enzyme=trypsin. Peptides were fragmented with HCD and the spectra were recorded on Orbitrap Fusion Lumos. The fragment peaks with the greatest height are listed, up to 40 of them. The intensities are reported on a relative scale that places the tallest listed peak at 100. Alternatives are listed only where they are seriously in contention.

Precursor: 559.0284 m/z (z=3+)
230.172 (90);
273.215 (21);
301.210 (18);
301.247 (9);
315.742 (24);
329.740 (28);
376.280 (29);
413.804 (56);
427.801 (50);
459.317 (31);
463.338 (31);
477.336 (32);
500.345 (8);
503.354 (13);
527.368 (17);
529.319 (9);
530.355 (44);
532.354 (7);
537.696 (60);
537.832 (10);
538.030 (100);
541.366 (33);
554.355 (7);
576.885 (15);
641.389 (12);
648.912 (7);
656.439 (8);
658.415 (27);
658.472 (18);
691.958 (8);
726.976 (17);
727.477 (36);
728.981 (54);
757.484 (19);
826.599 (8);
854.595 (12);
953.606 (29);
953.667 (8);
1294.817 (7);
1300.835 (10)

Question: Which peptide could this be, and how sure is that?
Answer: {"[+229.1629]-AK[+229.1629]PVVQAM[+15.9949]K[+229.1629]": "near certain, 99%"}

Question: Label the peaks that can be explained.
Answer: 376.280 y1 +K[+229.1629] | 301.210 b1 +[+229.1629]-A | 658.472 b2 +K[+229.1629] | 329.740 b2(2+) | 854.595 b4 +PV | 427.801 b4(2+) | 953.667 b5 +V | 477.336 b5(2+) | 541.366 b6(2+) +Q | 576.885 b7(2+) +A | 459.317 y2-CH4SO | 530.355 y3-CH4SO | 658.415 y4-CH4SO | 757.484 y5-CH4SO | 953.606 y7-CH4SO | 273.215 a1 | 826.599 a4 | 537.696 p-CH4SO(3+) | 230.172 cleaved tag | 538.030 p-CH4SO(3+) 13C

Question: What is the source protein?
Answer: Bifunctional protein FolD 1 (folD1, Q24ZZ6), residues 7 to 15.

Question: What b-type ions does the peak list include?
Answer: b1, b2, b4, b5, b6 and b7.